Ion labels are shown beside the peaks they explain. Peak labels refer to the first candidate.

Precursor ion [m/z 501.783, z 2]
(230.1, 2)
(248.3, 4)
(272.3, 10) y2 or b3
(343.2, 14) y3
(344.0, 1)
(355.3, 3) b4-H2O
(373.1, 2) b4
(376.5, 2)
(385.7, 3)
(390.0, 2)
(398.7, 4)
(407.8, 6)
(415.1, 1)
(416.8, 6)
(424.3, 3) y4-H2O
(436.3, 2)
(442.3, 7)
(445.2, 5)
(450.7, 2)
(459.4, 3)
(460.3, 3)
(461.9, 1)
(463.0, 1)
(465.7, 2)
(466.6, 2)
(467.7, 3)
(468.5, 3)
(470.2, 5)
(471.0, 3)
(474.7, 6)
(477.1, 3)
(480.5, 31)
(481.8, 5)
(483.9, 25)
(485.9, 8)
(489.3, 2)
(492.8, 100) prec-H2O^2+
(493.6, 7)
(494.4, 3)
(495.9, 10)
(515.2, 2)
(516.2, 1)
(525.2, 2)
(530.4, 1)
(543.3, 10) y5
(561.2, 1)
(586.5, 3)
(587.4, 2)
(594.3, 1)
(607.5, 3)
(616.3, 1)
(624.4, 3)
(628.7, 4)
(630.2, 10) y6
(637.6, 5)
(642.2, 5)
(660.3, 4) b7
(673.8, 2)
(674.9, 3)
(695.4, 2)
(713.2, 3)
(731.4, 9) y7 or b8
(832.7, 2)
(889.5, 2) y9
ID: LGTTSTVAPR [99%]
Modified residues: none
Calculated mass: 1001.5506 Da
Backbone bonds with an ion: 4 of 9
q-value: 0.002
Protein: Tenascin (PAPYR_951, A0ABQ8UT77)
Protein positions: 1935-1944
Taxon: Paratrimastix pyriformis
Order not fixed by the main ion series: G2-T4, T6-V7, A8-R10

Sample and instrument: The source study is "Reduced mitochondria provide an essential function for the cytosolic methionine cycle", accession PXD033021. Derived from Paratrimastix pyriformis. Digestion was done with trypsin. Fragment spectra were generated by CID and measured on Orbitrap Fusion. The fragment scans are low resolution (about ±0.5 m/z).